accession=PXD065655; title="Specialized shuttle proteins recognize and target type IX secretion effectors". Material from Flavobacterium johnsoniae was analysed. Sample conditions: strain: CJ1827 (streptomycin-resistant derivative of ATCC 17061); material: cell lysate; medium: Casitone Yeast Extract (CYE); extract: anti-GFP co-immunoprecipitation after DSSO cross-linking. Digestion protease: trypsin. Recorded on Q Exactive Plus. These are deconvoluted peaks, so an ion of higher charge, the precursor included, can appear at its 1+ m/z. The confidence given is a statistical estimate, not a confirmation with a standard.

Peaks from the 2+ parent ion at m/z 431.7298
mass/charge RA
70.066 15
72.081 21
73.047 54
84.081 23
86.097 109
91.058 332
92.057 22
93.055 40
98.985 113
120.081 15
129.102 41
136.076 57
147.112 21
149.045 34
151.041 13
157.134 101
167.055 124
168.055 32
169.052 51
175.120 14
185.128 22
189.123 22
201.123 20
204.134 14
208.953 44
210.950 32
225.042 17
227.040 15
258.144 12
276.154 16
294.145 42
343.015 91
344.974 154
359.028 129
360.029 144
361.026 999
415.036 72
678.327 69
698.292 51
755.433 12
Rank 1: AITSVDEK
Assignment confidence: 0.90
PTMs: none | Elemental formula: C36H63N9O15 | Calculated mass: 861.4444 Da | Precursor error: +0.8 ppm | Explained intensity: 14% | Bonds covered: 3 of 7 | Residues the ladder does not order: A1-I2, T3-D6
Identified fragments: 147.112 is y1+, 276.154 is y2+, 678.327 is y6+, 185.128 is b2+, 129.102 is y1-H2O+, 258.144 is y2-H2O+, 157.134 is a2+, 72.081 is immonium V, 84.081 is immonium K-NH3, 86.097 is immonium L/I